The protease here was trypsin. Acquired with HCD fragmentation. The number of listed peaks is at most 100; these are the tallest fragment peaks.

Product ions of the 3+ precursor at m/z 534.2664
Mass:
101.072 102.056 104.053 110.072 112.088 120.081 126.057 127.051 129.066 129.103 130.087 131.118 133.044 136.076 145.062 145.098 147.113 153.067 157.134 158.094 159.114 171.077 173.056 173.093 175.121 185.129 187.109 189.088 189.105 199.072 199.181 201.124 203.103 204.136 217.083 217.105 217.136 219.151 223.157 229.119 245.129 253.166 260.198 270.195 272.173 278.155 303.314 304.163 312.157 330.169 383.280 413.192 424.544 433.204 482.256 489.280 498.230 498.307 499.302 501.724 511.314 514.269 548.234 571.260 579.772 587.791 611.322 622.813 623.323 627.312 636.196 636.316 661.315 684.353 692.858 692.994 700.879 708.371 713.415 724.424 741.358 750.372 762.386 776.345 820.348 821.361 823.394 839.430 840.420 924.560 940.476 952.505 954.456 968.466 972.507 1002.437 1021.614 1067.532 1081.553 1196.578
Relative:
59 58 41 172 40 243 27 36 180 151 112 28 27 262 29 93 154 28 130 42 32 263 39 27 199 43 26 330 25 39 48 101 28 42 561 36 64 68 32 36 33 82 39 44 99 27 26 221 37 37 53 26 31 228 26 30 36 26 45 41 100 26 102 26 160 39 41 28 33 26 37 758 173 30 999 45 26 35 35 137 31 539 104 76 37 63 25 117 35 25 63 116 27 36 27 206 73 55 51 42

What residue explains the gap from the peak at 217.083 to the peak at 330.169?
The match is leucine or isoleucine (L/I): gap 113.086, residue mass 113.084.

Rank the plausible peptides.
TDIIRPEDLDEER, 0.99

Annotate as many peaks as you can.
y1 175.121
y2 304.163
y3 433.204
y3^2 217.105
y4 548.234
y5 661.315
y6 776.345
y8 1002.437
y8^2 501.724
y9^2 579.772
y10^2 636.316
y10^3 424.544
y11^2 692.858
y12^2 750.372
b2 217.083
b3 330.169
b8 940.476
y1-17 158.094
y9-17^2 571.260
y10-18^2 627.312
y11-17^2 684.353
y12-18^2 741.358
b2-18 199.072
b3-18 312.157
a2 189.088
internal DI-28 201.124
internal DI 229.119
internal IR 270.195
internal IIR 383.280
internal RPED 498.230
internal DIIR 498.307
immonium E 102.056
immonium R-17 112.088